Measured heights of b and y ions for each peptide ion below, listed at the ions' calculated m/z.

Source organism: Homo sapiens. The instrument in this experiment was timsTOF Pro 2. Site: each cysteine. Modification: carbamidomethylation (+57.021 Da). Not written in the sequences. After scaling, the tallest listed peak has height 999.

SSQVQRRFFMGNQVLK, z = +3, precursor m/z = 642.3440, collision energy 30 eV
260.197 | 498 = y2
359.265 | 165 = y3
495.267 | 413 = b8^2
530.257 | 150 = b5
568.802 | 183 = b9^2
601.367 | 153 = y5
634.322 | 268 = b10^2
658.388 | 59 = y6
662.833 | 433 = b11^2
686.358 | 192 = b6
719.854 | 533 = b12^2
783.883 | 999 = b13^2
789.429 | 371 = y7
833.418 | 937 = b14^2
875.980 | 451 = y14^2
889.960 | 990 = b15^2
936.497 | 277 = y8
1083.566 | 280 = y9

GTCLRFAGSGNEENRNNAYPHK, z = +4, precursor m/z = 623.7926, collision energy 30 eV
319.107 | 999 = b3
381.224 | 698 = y3
403.703 | 590 = b7^2
432.213 | 674 = b8^2
475.729 | 710 = b9^2
544.288 | 162 = y4
557.281 | 824 = y9^2
561.261 | 385 = b11^2
588.292 | 415 = b5
615.325 | 235 = y5
621.802 | 505 = y10^2
686.324 | 819 = y11^2
735.361 | 734 = b6
743.345 | 764 = y12^2
771.856 | 662 = y13^2
806.398 | 373 = b7
815.372 | 590 = y14^2
843.883 | 993 = y15^2
863.419 | 578 = b8
879.401 | 626 = y16^2
882.398 | 403 = b16^2
950.451 | 391 = b9
952.935 | 915 = y17^2
974.938 | 199 = b18^2
999.512 | 150 = y8
1007.473 | 391 = b10
1056.469 | 512 = b19^2
1113.555 | 427 = y9
1121.516 | 253 = b11

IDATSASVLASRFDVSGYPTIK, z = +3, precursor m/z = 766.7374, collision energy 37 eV
229.118 | 194 = b2
300.155 | 751 = b3
361.245 | 273 = y3
383.211 | 113 = y7^2
401.203 | 278 = b4
432.745 | 399 = y8^2
458.297 | 487 = y4
488.235 | 221 = b5
559.272 | 251 = b6
586.817 | 384 = b12^2
621.361 | 103 = y5
641.843 | 258 = y11^2
646.304 | 148 = b7
660.351 | 268 = b13^2
678.382 | 273 = y6
685.359 | 219 = y12^2
717.865 | 140 = b14^2
720.878 | 487 = y13^2
745.373 | 187 = b8
765.414 | 426 = y7
767.399 | 367 = b15^2
777.420 | 650 = y14^2
810.915 | 305 = b16^2
826.954 | 359 = y15^2
858.457 | 172 = b9
864.483 | 288 = y8
870.470 | 999 = y16^2
905.989 | 632 = y17^2
920.957 | 150 = b18^2
949.505 | 900 = y18^2
979.509 | 354 = y9
1000.028 | 799 = y19^2
1016.526 | 150 = b11
1020.008 | 268 = b20^2
1035.547 | 812 = y20^2
1093.060 | 684 = y21^2
1126.578 | 103 = y10
1369.711 | 130 = y12
1440.748 | 93 = y13

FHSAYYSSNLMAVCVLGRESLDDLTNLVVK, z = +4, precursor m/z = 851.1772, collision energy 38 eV
246.181 | 501 = y2
443.204 | 249 = b4
472.201 | 367 = b8^2
572.377 | 295 = y5
585.764 | 586 = b10^2
606.267 | 325 = b5
673.424 | 329 = y6
686.803 | 637 = b12^2
736.337 | 514 = b13^2
769.330 | 535 = b6
779.925 | 940 = y14^2
786.508 | 232 = y7
836.467 | 291 = y15^2
856.362 | 156 = b7
886.002 | 261 = y16^2
901.535 | 455 = y8
922.429 | 548 = b16^2
943.394 | 308 = b8
966.017 | 527 = y17^2
1015.551 | 350 = y18^2
1016.562 | 38 = y9
1028.990 | 38 = b18^2
1051.070 | 999 = y19^2
1057.437 | 501 = b9
1116.590 | 708 = y20^2
1129.646 | 325 = y10
1137.028 | 417 = b20^2
1170.521 | 287 = b10
1193.570 | 362 = b21^2
1230.153 | 438 = y22^2
1251.083 | 480 = b22^2
1301.562 | 295 = b11
1308.597 | 278 = b23^2
1372.599 | 105 = b12
1472.684 | 215 = b26^2